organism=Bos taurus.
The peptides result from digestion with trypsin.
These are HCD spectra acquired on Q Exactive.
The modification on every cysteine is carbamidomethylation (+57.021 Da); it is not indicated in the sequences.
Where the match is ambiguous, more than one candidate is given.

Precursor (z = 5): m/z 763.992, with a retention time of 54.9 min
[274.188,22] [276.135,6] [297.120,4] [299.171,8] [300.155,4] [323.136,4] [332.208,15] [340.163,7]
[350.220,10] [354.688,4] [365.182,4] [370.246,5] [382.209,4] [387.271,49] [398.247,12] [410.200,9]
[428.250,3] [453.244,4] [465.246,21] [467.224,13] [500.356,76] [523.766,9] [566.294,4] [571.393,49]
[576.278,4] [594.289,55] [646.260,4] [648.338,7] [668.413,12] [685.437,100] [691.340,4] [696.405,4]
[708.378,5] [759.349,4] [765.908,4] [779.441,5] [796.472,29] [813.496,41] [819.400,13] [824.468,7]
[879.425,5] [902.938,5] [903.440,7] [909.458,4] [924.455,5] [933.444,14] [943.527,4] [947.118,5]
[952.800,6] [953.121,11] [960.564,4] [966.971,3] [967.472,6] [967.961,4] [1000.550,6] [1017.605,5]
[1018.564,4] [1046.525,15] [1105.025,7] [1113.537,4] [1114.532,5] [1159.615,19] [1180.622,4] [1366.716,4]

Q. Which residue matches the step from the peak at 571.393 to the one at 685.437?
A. The step is 114.044; asparagine (N) has residue mass 114.043 and matches it.

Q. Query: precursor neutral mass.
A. 3814.924 Da, calculated as (m/z − 1.00728) × 5.

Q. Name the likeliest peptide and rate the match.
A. HLVDEPQNLIKQNCDQFEKLGEYGFQNALIVR
Reliability: high, 99%

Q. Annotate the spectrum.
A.
| m/z | ion |
|---|---|
| 685.437 | y6 |
| 500.356 | y4 |
| 594.289 | b5 |
| 571.393 | y5 |
| 387.271 | y3 |
| 813.496 | y7 |
| 796.472 | y7-NH3 |
| 274.188 | y2 |
| 465.246 | b4 |
| 1159.615 | b10 |
| 332.208 | b3-H2O |
| 1046.525 | b9 |
| 933.444 | b8 |
| 819.400 | b7 |
| 467.224 | b8^2 |
| 668.413 | y6-NH3 |
| 350.220 | b3 |
| 523.766 | b9^2 |
| 410.200 | b7^2 |
| 299.171 | internal NAL |
| 340.163 | internal PQN |
| 1105.025 | b18^2 |
| 903.440 | b15^2 iso1 |
| 276.135 | internal QF |
| 967.472 | b16^2 iso1 |
| 952.800 | b24^3 |
| 1000.550 | y9-NH3 |
| 708.378 | b12^2 |
| 370.246 | y3-NH3 |
| 879.425 | b22^3 |
| 902.938 | b15^2 |
| 943.527 | y8-NH3 |
| 576.278 | b5-H2O |
| 960.564 | y8 |
| 691.340 | b6 |
| 1366.716 | y12 |
| 300.155 | internal LGE |
| 566.294 | a5 |
| 453.244 | internal PQNL |
| 966.971 | b16^2 |
| 428.250 | internal EKLG |

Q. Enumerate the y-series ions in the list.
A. y2, y3, y4, y5, y6, y7, y8 and y12.

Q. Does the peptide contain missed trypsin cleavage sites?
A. The peptide has 2, after K11 and K19.

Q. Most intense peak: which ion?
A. m/z 685.437 is labelled y6, which refers to the last 6 residues (NALIVR), charge 1+.